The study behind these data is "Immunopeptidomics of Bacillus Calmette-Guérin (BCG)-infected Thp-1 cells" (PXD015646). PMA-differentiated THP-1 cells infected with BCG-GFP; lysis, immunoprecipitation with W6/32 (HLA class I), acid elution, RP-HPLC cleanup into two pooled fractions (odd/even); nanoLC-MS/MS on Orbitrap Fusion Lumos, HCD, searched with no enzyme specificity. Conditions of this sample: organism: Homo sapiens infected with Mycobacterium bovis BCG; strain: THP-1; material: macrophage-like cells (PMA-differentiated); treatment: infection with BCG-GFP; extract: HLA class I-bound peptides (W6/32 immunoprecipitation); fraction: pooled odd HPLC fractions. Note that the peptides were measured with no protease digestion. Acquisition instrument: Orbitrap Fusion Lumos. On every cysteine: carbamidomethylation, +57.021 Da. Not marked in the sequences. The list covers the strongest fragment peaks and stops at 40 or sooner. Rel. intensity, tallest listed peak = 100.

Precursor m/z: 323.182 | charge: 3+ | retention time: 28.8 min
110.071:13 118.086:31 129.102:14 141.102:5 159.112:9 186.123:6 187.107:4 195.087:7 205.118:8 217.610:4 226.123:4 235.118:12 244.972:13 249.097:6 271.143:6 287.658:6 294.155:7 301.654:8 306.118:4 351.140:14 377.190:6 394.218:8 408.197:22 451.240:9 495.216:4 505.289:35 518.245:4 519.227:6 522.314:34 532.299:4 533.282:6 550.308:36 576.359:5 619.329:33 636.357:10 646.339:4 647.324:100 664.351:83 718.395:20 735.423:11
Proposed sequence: KQHGVNVSV
Confidence in the match: 99%
Other contenders: -
Mods: none
Chemical formula: C41H70N14O13
Intensity explained: 65%
Cleavages seen: 6 of 8
Measured neutral mass: 966.524 Da
Order not shown by the fragments: K1-H3
Peak labels: y(1) +V (118.09), y(2) +S (205.12), b(3) +KQH (394.22), b(4) +G (451.24), b(4)^2+ (226.12), b(5) +V (550.31), b(6) +N (664.35), y(2)-18 (187.11), b(3)-17 (377.19), b(4)-17^2+ (217.61), b(5)-18 (532.30), b(5)-17 (533.28), b(6)-18 (646.34), b(6)-17 (647.32), a(5) (522.31), a(6) (636.36), internal-HG (195.09), internal-HGV (294.16), internal-HGVN (408.20), imm(H) (110.07)